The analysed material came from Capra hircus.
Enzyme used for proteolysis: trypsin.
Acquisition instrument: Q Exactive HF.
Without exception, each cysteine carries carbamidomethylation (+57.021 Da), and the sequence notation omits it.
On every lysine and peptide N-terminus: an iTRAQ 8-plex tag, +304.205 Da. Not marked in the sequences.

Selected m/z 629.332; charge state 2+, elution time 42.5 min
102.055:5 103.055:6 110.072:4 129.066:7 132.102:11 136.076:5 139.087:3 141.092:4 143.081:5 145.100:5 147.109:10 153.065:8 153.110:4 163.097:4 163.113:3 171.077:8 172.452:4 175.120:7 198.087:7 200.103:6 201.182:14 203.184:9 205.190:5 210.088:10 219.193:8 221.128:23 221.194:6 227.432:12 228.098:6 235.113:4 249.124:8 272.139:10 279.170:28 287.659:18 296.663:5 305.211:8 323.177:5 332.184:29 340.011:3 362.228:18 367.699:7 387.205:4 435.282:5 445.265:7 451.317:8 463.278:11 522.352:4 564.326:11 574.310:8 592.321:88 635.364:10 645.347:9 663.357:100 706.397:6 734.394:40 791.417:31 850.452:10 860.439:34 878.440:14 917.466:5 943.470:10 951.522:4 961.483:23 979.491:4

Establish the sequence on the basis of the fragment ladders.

The precursor sits at m/z 629.332 with charge 2+, so the neutral mass is 1256.649 Da.

b series, N-terminal residue first, counted from a proton (1.007):
b1 362.228: +361.221 = G with the terminal +304.21
b2 463.278: +101.050 = T
b3 592.321: +129.043 = E
b4 663.357: +71.036 = A
b5 734.394: +71.037 = A
b6 791.417: +57.023 = G
b7 878.440: +87.023 = S
b8 979.491: +101.051 = T
Gap between the last b ion and the whole peptide (MH+, less water): 260.16 = a gap that may be F + L/I (this step gives no order)

These steps get as far as GTEAAGST[gap 260.16], leaving the gaps open.

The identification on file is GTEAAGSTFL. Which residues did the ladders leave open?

Gap 260.16 -> FL (260.152)
Calculated mass 1256.656 Da; observed 1256.649 Da.

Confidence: firm
Peak identities: 102.055 = E immonium | 129.066 = int AG | 132.102 = y1 | 143.081 = int AA | 200.103 = int AAG | 279.170 = y2 | 305.211 = whole tag | 362.228 = b1 | 435.282 = a2 | 445.265 = b2-H2O | 463.278 = b2 | 564.326 = a3 | 574.310 = b3-H2O | 592.321 = b3 | 635.364 = a4 | 645.347 = b4-H2O | 663.357 = b4 | 706.397 = a5 | 734.394 = b5 | 791.417 = b6 | 850.452 = a7 | 860.439 = b7-H2O | 878.440 = b7 | 961.483 = b8-H2O | 979.491 = b8